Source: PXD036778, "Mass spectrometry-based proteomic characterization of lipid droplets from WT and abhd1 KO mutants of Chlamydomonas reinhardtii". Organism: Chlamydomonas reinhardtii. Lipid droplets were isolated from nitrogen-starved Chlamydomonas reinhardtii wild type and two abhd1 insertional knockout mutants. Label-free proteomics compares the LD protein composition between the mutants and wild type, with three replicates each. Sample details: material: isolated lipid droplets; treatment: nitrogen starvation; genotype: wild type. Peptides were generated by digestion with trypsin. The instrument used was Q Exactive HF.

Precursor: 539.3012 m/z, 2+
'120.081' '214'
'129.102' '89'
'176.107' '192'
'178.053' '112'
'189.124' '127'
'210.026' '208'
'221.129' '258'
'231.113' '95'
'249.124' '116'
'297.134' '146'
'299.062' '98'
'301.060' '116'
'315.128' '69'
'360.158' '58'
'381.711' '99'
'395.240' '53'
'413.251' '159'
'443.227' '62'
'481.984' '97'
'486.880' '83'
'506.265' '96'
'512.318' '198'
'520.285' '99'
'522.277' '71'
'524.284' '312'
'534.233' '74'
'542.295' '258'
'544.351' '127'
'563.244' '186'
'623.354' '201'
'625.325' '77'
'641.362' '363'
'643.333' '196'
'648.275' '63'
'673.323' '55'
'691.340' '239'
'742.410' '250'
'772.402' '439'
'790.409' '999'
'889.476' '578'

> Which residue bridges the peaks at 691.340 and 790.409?
The step is 99.069; valine (V) has residue mass 99.068 and matches it.

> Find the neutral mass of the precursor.
In daltons, 1076.588, from (m/z − 1.00728) × 2.

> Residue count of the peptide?
Length: 10 residues.

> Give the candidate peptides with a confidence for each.
FTEGQKVVIG
Confidence: 99%
Also possible: n/a

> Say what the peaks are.
F immonium: 120.081
y2: 189.124
a2: 221.129
b2-H2O: 231.113
b2: 249.124
internal-EGQ: 315.128
b3-H2O: 360.158
internal-GQKV: 413.251
internal-EGQK: 443.227
b5: 563.244
b6-H2O: 673.323
b6: 691.340
b7-H2O: 772.402
b7: 790.409
b8: 889.476

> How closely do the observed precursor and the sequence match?
The deviation from the calculated m/z of 539.3006 is +1.1 ppm.

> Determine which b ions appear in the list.
b2, b5, b6, b7 and b8.

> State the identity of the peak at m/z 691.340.
m/z 691.340 is labelled b6, which refers to the first 6 residues (FTEGQK), charge 1+.